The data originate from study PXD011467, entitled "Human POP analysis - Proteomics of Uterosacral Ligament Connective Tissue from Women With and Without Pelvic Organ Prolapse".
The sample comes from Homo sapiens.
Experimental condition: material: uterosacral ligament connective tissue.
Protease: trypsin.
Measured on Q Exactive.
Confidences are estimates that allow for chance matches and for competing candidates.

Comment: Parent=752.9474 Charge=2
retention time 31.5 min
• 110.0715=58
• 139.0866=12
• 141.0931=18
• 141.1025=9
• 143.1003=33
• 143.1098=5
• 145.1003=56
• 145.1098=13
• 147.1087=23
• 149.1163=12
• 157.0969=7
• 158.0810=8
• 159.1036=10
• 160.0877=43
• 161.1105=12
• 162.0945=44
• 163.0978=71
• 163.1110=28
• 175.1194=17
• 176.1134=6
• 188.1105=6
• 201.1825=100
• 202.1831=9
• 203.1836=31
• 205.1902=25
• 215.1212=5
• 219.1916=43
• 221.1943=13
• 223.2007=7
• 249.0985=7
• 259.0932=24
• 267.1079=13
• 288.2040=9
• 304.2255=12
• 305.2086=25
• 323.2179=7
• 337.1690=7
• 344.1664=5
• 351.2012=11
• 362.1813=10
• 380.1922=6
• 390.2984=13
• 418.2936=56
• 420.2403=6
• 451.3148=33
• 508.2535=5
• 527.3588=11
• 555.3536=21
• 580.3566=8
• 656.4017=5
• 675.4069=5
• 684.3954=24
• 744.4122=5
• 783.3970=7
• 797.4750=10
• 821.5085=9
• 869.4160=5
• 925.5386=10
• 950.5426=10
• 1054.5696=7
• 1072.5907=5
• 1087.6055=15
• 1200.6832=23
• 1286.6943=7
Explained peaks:
110.07	H immonium
305.21	whole tag
362.18	internal-HEL-H2O
380.19	internal-HEL
390.30	a1+
418.29	b1+
451.31	y1+
527.36	a2+
555.35	b2+
580.36	y2+
656.40	a3+
684.40	b3+
797.48	b4+
821.51	y4+
925.54	b5+
950.54	y5+
1054.57	b6+
1087.61	y6+
Peptide call: [iTRAQ8plex]-LHELQEK[iTRAQ8plex]
Match confidence: firm, 98%
Chemical formula: C53[13C]14H113N17[15N]2O19
Theoretical neutral mass: 1503.8871 Da
Explained intensity: 29%
Backbone bonds with an ion: 6 of 6
Protein: Apolipoprotein A-I (APOA1, P02647)
Precursor neutral mass: 1503.880 Da